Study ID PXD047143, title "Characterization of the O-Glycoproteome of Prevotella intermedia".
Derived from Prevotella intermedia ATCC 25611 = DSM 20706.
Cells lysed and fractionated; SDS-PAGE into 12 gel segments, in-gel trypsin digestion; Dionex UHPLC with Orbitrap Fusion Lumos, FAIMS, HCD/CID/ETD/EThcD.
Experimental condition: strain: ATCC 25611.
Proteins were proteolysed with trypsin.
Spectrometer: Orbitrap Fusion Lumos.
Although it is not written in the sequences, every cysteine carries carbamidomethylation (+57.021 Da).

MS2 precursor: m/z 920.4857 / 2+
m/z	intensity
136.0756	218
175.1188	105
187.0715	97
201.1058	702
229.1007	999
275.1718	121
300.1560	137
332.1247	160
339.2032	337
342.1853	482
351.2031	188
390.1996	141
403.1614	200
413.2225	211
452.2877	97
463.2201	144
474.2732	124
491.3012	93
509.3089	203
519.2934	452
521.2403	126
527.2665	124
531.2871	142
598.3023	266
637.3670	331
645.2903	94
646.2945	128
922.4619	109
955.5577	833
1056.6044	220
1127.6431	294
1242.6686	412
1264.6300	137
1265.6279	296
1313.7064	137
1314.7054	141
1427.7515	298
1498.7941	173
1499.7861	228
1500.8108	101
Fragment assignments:
m/z 175.1188: y1
m/z 531.2871: y4
m/z 955.5577: y8
m/z 1056.6044: y9
m/z 1127.6431: y10
m/z 1242.6686: y11
m/z 1313.7064: y12
m/z 1427.7515: y13
m/z 1498.7941: y14
m/z 229.1007: b2
m/z 342.1853: b3
m/z 413.2225: b4
m/z 527.2665: b5
m/z 598.3023: b6
m/z 201.1058: a2
m/z 187.0715: internal-AD
m/z 1314.7054: y12 isotope
m/z 1499.7861: y14 isotope
Interpretation: [Delta:H(2)C(2)]-AMIANADATPLTLLNER
How sure: 90%
Modified residues: an acetaldehyde adduct on the N-terminus | Calculated mass: 1838.9560 Da | Intensity explained: 60% | Bond coverage: 10 of 16 | Observed mass: 1838.957 Da